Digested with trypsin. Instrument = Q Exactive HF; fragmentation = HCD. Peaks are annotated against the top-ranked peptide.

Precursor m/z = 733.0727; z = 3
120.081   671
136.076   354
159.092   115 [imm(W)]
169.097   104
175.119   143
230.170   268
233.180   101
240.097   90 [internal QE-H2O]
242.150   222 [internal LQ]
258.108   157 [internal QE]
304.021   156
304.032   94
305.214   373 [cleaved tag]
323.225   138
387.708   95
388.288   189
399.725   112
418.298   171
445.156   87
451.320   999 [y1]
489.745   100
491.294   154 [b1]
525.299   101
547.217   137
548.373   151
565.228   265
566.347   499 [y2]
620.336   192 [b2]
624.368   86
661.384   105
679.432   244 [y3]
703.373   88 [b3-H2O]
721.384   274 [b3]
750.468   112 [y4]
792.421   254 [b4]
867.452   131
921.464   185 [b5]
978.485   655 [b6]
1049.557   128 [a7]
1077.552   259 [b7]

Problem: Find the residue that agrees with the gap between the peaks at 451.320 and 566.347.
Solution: Gap 115.027: aspartate (D), residue mass 115.027.

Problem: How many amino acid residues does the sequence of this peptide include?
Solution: A total of 14 residues.

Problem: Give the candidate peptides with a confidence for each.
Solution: [TMTpro]-WETAEGVLQEALDK[TMTpro]
Confidence: 0.99
Could also be: none found

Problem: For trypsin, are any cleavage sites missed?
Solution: None.